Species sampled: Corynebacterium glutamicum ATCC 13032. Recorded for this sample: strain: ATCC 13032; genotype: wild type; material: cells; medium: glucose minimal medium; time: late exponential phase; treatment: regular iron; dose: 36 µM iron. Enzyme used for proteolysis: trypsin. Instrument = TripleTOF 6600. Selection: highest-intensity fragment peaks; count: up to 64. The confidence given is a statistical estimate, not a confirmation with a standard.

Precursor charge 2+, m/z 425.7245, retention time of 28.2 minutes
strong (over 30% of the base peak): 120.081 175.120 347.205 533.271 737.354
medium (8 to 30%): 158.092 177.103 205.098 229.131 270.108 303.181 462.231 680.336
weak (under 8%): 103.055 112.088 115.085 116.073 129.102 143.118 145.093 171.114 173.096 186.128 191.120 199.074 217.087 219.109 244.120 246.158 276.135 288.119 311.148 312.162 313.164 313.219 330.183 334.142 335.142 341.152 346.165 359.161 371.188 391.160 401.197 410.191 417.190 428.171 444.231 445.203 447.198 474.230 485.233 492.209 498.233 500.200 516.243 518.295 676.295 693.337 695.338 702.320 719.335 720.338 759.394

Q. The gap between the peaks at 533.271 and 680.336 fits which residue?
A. The match is phenylalanine (F): gap 147.065, residue mass 147.068.

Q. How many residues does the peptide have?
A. The peptide is 8 residues long.

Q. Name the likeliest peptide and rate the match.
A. IGFADTAR
Match confidence: 0.99

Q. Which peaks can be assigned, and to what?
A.
y1 175.120
y2 246.158
y3 347.205
y4 462.231
y5 533.271
y6 680.336
y7 737.354
b2 171.114
y1-NH3 158.092
y2-NH3 229.131
y3-NH3 330.183
y4-NH3 445.203
y5-NH3 516.243
y7-NH3 720.338
a2 143.118
int(GF-CO) 177.103
int(GF) 205.098
int(ADT-H2O) 270.108
int(GFA) 276.135
int(ADT) 288.119
int(FAD) 334.142
int(GFAD) 391.160
immonium R-NH3 112.088
immonium F 120.081

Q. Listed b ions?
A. b2.

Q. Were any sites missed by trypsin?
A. No, none.

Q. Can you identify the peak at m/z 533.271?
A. The signal at m/z 533.271 corresponds to y5, namely the last 5 residues (ADTAR), charge 1+.